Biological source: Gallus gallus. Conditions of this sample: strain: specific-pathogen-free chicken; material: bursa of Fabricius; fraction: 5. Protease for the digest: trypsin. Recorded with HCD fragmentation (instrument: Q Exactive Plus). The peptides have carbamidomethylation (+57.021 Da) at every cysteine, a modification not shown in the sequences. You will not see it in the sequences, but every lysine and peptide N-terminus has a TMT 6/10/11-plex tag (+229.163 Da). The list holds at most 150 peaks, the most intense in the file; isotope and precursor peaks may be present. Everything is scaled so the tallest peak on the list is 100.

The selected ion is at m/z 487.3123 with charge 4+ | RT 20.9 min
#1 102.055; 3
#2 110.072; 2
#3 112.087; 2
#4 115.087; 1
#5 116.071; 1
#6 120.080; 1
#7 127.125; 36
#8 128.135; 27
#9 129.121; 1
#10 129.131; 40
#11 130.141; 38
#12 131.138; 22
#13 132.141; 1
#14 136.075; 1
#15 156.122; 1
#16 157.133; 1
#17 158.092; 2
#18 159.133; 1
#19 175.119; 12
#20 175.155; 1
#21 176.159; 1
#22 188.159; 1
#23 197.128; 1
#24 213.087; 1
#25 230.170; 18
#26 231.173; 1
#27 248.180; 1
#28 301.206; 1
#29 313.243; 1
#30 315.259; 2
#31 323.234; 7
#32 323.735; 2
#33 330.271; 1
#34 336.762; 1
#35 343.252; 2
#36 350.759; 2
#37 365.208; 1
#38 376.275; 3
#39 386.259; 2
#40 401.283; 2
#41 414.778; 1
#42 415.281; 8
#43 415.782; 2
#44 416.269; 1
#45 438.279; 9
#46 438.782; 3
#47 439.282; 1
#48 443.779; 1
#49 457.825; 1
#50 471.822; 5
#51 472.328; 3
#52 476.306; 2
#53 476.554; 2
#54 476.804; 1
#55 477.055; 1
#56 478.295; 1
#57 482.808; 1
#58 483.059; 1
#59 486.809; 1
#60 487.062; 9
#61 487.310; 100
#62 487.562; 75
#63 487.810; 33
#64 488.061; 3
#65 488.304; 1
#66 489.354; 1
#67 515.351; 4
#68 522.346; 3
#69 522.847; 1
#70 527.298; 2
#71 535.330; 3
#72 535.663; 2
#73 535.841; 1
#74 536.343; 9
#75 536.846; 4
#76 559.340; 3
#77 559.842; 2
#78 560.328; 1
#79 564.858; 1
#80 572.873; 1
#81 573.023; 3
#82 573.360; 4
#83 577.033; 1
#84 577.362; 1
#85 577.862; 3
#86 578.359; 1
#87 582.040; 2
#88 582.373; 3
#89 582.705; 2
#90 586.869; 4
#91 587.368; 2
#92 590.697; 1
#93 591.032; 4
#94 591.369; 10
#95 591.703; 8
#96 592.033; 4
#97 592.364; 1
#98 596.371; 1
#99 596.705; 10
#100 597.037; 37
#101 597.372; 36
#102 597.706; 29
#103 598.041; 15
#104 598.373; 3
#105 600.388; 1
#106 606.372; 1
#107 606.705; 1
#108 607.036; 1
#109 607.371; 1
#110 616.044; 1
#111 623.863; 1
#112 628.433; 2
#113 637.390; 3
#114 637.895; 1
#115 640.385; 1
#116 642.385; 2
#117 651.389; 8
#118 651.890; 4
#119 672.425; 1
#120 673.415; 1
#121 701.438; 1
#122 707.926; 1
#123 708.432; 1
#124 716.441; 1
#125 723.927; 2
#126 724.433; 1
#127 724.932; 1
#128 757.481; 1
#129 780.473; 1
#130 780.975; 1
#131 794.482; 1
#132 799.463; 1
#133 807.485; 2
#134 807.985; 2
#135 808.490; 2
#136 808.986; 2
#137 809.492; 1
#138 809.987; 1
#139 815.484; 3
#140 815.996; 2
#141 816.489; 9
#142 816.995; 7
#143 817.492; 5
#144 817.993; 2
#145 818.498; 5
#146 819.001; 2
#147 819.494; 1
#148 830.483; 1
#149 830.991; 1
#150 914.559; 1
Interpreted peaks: y1 (175.119), y3++ (323.234), y5++ (438.279), y7++ (559.340), y8++ (623.863), y9+++ (535.330), b1 (343.252), b2++ (350.759), b3++ (415.281), b4++ (471.822), b5++ (536.343), b6++ (586.869), b7++ (651.389), b8++ (707.926), b9+++ (591.369), y1-NH3 (158.092), y2-NH3 (515.351), y3-NH3 (628.433), y4-NH3 (757.481), b6-H2O++ (577.862), b7-H2O++ (642.385), a1 (315.259), parent-H2O++++ (482.808), parent-NH3++++ (483.059), parent++++ (487.310), KEL internal (600.388), TEIK internal (701.438), Imm-E (102.055), Imm-R-NH3 (112.087), cleaved tag (230.170), reporter (127.125), reporter (128.135), reporter (129.131), reporter (130.141), reporter (131.138), reporter iso1 (132.141), cleaved tag iso1 (231.173), y3++ iso1 (323.735), b3++ iso1 (415.782), y5++ iso1 (438.782), y5++ iso2 (439.282), b4++ iso1 (472.328), parent++++ iso1 (487.562), parent++++ iso2 (487.810), parent++++ iso3 (488.061), y9+++ iso1 (535.663), b5++ iso1 (536.846), y7++ iso1 (559.842), b6-H2O++ iso1 (578.359), b6++ iso1 (587.368), b9+++ iso1 (591.703), b9+++ iso2 (592.033), b9+++ iso3 (592.364), b7++ iso1 (651.890), b8++ iso1 (708.432)
Match: IKELETEIKR
How sure: almost certain
Close rivals: none
Mods: only the fixed ones; Calculated monoisotopic mass: 1945.2180 Da; Mass error: +1.1 ppm; Share of listed intensity explained: 66%